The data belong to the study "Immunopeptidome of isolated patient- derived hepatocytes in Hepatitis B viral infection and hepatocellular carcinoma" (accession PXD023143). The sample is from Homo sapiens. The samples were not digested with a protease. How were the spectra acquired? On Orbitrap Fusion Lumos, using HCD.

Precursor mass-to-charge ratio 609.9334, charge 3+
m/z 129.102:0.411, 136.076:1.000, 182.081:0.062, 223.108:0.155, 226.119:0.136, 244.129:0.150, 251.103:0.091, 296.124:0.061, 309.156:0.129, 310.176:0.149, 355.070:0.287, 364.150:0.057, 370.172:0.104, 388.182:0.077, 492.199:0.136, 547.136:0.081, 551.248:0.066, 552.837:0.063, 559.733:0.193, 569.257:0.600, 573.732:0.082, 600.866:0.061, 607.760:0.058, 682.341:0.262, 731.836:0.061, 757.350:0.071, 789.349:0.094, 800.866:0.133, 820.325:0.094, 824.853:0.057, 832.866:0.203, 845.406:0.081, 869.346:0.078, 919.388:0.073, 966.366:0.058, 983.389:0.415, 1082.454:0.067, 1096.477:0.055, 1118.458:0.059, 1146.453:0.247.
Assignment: YSDM(+15.99)REANYIGSDKY [0.99]
Monoisotopic mass: 1826.7781 Da
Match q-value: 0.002
Observed mass: 1826.778 Da
Order not fixed by the main ion series: M4-A7, G11-D13
Assignments:
- immonium Y, 136.076
- y(1), 182.081
- a(2), 223.108
- DK internal, 244.129
- b(2), 251.103
- y(2), 310.176
- GSDK internal, 388.182
- b(8)++, 492.199
- y(5)-H2O, 551.248
- y(5), 569.257
- b(9)++, 573.732
- y(6), 682.341
- y(12)++, 731.836
- y(13)-CH4SO++, 757.350
- y(13)++, 789.349
- y(14)-CH4SO++, 800.866
- y(14)++, 832.866
- y(7), 845.406
- b(7), 869.346
- b(8)-CH4SO, 919.388
- b(8)-NH3, 966.366
- b(8), 983.389
- b(9)-CH4SO, 1082.454
- a(9), 1118.458
- b(9), 1146.453